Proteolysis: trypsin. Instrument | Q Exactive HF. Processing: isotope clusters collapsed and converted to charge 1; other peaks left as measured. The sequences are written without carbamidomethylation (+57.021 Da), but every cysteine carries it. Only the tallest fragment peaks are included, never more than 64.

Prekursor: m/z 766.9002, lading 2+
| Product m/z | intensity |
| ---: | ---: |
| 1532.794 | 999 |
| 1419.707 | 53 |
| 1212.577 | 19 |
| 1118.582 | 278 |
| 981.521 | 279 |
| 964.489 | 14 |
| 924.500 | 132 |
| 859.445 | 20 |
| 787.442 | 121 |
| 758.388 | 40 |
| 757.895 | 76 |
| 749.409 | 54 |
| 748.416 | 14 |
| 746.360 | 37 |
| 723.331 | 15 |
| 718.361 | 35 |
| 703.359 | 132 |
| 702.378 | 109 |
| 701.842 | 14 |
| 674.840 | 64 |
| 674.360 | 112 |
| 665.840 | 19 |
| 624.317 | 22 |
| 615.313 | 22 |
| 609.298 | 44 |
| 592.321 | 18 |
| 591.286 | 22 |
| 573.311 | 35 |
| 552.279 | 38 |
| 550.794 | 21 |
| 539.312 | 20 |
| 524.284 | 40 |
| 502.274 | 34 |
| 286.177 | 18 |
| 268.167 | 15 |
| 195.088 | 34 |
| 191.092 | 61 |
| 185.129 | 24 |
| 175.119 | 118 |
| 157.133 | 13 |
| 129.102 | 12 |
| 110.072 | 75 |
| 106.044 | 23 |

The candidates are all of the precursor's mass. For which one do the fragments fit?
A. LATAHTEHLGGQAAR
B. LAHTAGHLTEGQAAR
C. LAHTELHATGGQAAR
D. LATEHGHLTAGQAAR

Result: D, LATEHGHLTAGQAAR.

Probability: 99%
Fragment matches:
1532.794: precursor
981.521: y10
1118.582: y11
924.500: y9
787.442: y8
175.119: y1
674.360: y7
757.895: precursor-18^2
110.072: immonium H
674.840: y13^2
1419.707: y14
609.298: b6
524.284: a5
758.388: precursor-17^2
552.279: b5
746.360: b7
718.361: a7
573.311: y6
195.088: internal HG
502.274: y5
185.129: b2
624.317: y12^2
615.313: y12-18^2
591.286: b6-18
550.794: y11-18^2
859.445: b8
665.840: y13-18^2
286.177: b3
268.167: b3-18
701.842: y14-17^2
964.489: y10-17
157.133: a2